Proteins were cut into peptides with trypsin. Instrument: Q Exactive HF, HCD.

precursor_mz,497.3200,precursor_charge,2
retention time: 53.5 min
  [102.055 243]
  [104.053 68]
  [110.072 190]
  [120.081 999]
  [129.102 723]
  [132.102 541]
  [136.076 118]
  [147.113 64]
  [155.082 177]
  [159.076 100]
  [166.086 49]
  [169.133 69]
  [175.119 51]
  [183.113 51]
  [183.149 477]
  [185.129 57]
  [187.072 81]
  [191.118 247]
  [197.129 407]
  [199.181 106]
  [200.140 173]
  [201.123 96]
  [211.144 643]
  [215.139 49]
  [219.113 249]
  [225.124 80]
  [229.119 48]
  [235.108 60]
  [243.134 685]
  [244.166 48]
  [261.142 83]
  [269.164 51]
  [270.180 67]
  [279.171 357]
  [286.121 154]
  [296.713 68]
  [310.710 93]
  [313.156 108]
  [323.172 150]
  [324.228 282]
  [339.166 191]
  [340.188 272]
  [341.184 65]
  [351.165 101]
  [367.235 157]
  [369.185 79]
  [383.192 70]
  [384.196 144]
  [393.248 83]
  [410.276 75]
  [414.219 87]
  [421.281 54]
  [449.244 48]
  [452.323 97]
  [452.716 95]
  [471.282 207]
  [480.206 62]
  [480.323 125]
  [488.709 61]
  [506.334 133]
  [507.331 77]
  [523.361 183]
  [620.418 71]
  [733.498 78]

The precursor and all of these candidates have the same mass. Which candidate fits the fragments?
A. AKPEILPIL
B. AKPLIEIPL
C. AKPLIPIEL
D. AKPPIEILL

The answer is C.

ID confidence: very high
Explained peaks:
132.10: y1
261.14: y2
471.28: y4
200.14: b2
410.28: b4
523.36: b5
620.42: b6
310.71: b6++
733.50: b7
243.13: y2-H2O
183.11: b2-NH3
393.25: b4-NH3
197.13: b4-NH3++
506.33: b5-NH3
324.23: int. PLI
340.19: int. PIE
421.28: int. PLIP
452.32: int. KPLI
102.06: E immonium